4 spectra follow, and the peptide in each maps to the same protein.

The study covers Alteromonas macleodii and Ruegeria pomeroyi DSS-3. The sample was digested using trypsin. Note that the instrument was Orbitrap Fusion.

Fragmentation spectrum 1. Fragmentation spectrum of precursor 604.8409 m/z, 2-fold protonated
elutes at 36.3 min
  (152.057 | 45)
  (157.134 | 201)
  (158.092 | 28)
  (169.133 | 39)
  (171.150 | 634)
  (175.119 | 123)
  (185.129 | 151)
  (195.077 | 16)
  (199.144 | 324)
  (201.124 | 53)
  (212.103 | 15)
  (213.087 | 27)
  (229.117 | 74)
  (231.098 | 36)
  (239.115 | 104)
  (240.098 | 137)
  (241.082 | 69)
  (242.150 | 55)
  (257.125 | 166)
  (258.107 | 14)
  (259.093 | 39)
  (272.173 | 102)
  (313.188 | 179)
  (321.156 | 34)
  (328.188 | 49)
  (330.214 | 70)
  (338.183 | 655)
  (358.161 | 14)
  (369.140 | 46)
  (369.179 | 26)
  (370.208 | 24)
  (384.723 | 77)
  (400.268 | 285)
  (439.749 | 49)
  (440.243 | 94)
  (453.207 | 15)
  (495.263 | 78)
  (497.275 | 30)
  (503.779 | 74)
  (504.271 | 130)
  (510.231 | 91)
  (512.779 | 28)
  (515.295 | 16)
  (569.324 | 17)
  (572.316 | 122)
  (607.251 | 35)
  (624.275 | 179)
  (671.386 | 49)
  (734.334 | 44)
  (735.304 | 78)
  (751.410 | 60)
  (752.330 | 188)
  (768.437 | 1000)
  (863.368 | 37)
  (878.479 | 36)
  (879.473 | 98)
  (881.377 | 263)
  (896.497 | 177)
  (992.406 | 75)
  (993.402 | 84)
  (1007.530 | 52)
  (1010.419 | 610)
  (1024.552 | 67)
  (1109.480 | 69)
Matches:
1) ALQQPVGDKPR: 99%
Peak annotations:
175.119 → y1
272.173 → y2
400.268 → y3
515.295 → y4
572.316 → y5
671.386 → y6
768.437 → y7
384.723 → y7^2
896.497 → y8
1024.552 → y9
512.779 → y9^2
569.324 → y10^2
185.129 → b2
313.188 → b3
158.092 → y1-NH3
751.410 → y7-NH3
878.479 → y8-H2O
879.473 → y8-NH3
439.749 → y8-H2O^2
440.243 → y8-NH3^2
1007.530 → y9-NH3
503.779 → y9-H2O^2
504.271 → y9-NH3^2
157.134 → a2
242.150 → internal LQ
257.125 → internal QQ
369.179 → internal PVGD
370.208 → internal LQQ
497.275 → internal PVGDK
Probable co-eluting peptide: VVEEQNGDYR [z=2] - b2 199.144, b3 328.188, y2 338.183, y3 453.207, y4 510.231, y5 624.275, y6 752.330, y7 881.377, y8 1010.419

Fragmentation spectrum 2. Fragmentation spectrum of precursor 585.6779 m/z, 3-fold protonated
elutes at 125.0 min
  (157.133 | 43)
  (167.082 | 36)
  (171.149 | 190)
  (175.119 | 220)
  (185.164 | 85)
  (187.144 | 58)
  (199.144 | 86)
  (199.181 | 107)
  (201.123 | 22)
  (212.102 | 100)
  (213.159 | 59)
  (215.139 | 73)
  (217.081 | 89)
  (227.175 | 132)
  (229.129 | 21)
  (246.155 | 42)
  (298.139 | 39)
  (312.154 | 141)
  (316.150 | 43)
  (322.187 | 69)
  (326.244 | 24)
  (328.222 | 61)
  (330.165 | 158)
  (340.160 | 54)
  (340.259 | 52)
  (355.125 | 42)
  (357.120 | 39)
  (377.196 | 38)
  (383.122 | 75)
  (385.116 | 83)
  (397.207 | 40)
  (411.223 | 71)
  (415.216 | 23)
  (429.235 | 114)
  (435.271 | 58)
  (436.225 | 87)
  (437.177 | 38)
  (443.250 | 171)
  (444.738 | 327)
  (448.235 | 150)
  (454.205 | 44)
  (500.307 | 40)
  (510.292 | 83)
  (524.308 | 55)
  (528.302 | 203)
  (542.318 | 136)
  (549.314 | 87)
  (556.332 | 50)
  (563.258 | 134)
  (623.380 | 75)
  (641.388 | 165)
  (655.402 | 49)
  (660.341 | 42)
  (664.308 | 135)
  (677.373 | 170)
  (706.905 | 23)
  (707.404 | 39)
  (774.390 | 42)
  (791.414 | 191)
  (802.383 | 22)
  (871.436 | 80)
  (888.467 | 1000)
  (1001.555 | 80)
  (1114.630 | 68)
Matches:
1) VVDTLIIIPNQNLFR: 99%
Peak annotations:
175.119 → y1
322.187 → y2
435.271 → y3
549.314 → y4
677.373 → y5
791.414 → y6
888.467 → y7
444.738 → y7^2
1001.555 → y8
1114.630 → y9
199.144 → b2
415.216 → b4
528.302 → b5
641.388 → b6
660.341 → y5-NH3
774.390 → y6-NH3
871.436 → y7-NH3
436.225 → y7-NH3^2
397.207 → b4-H2O
510.292 → b5-H2O
623.380 → b6-H2O
171.149 → a2
500.307 → a5
187.144 → internal TL-CO
199.181 → internal LI-CO
212.102 → internal PN
215.139 → internal TL
217.081 → internal DT
227.175 → internal LI
298.139 → internal VDT-H2O
312.154 → internal DTL-H2O
316.150 → internal VDT
328.222 → internal TLI
330.165 → internal DTL
340.160 → internal PNQ
340.259 → internal LII
429.235 → internal VDTL
443.250 → internal DTLI
454.205 → internal PNQN

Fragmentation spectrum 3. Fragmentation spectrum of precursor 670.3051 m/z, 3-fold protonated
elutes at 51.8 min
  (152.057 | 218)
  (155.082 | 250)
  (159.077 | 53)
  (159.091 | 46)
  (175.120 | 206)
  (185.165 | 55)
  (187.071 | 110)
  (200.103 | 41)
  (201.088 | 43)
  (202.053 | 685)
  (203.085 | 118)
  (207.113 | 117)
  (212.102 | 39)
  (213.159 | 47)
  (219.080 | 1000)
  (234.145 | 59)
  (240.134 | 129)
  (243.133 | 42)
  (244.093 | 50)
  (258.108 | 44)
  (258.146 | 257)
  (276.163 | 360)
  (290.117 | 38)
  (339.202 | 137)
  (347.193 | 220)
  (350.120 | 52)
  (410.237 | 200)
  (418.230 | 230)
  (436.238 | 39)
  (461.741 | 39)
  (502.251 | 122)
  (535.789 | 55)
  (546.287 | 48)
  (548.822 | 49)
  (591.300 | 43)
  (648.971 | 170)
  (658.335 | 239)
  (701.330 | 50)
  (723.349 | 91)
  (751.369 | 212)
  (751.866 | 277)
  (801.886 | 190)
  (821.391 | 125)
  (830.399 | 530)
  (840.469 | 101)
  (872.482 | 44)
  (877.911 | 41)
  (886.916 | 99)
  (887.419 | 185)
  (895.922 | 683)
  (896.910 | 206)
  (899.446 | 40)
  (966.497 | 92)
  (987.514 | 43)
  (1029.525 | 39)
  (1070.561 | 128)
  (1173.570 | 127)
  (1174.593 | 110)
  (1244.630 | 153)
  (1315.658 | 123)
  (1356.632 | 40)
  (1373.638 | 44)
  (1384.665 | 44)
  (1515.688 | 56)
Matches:
1) AM(ox)MGTGEAAGEDRAVQAAEK: 99%
Peak annotations:
347.193 → y3
418.230 → y4
546.287 → y5
872.482 → y8
987.514 → y9
1173.570 → y11
1244.630 → y12
1315.658 → y13
658.335 → y13^2
751.369 → y15^2
801.886 → y16^2
830.399 → y17^2
895.922 → y18^2
219.080 → b2
350.120 → b3
258.146 → y2-H2O
821.391 → y17-H2O^2
886.916 → y18-H2O^2
887.419 → y18-NH3^2
155.082 → b2-CH4SO
648.971 → parent-CH4SO^3
159.077 → internal GT
187.071 → internal GE
200.103 → internal QA
201.088 → internal EA
258.108 → internal GEA
290.117 → internal MGT
751.866 → y15^2 iso1

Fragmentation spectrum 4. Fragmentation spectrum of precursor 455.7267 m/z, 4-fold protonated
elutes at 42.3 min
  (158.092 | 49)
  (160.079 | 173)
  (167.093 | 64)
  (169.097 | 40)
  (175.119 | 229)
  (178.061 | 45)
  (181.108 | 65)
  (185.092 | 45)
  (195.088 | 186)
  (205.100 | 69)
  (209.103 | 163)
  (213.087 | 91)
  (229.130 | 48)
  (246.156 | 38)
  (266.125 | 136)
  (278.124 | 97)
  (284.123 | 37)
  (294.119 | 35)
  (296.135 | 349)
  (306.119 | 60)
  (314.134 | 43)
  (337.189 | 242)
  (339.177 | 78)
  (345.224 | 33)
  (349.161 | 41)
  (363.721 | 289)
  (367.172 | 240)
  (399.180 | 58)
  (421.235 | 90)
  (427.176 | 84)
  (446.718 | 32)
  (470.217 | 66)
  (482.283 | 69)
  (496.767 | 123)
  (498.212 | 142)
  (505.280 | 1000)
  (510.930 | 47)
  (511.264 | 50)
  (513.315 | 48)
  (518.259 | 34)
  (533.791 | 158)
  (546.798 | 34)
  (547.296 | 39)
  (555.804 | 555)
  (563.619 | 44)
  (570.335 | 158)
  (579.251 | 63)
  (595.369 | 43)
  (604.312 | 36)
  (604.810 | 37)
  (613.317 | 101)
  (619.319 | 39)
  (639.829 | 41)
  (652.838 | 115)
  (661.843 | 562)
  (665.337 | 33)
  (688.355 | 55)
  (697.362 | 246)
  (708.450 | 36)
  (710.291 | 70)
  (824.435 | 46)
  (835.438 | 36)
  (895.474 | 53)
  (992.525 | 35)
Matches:
1) MTGHAPDTPADRGPAVAR: 99%
Peak annotations:
175.119 → y1
246.156 → y2
345.224 → y3
513.315 → y5
570.335 → y6
363.721 → y7^2
421.235 → y8^2
505.280 → y10^2
337.189 → y10^3
555.804 → y11^2
613.317 → y12^2
661.843 → y13^2
697.362 → y14^2
510.930 → y15^3
563.619 → y17^3
427.176 → b4
498.212 → b5
710.291 → b7
158.092 → y1-NH3
229.130 → y2-NH3
824.435 → y8-NH3
895.474 → y9-NH3
992.525 → y10-NH3
496.767 → y10-NH3^2
546.798 → y11-H2O^2
547.296 → y11-NH3^2
604.312 → y12-H2O^2
652.838 → y13-H2O^2
688.355 → y14-H2O^2
205.100 → a2
399.180 → a4
470.217 → a5
167.093 → internal GH-CO
169.097 → internal AP
181.108 → internal HA-CO
185.092 → internal PD-CO
195.088 → internal GH
209.103 → internal HA
213.087 → internal PD
266.125 → internal GHA
278.124 → internal TGH-H2O
284.123 → internal APD
296.135 → internal TGH
314.134 → internal PDT
367.172 → internal TGHA
511.264 → y15^3 iso1
604.810 → y12-H2O^2 iso1

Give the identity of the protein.
Cell division protein FtsZ (ftsZ, Q5LU54, Ruegeria pomeroyi).

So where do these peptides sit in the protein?
VVDTLIIIPNQNLFR (160-174), AMMGTGEAAGEDRAVQAAEK (227-246), ALQQPVGDKPR (469-479), MTGHAPDTPADRGPAVAR (489-506).

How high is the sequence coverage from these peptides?
The covered part amounts to 64 of 542 residues (12%).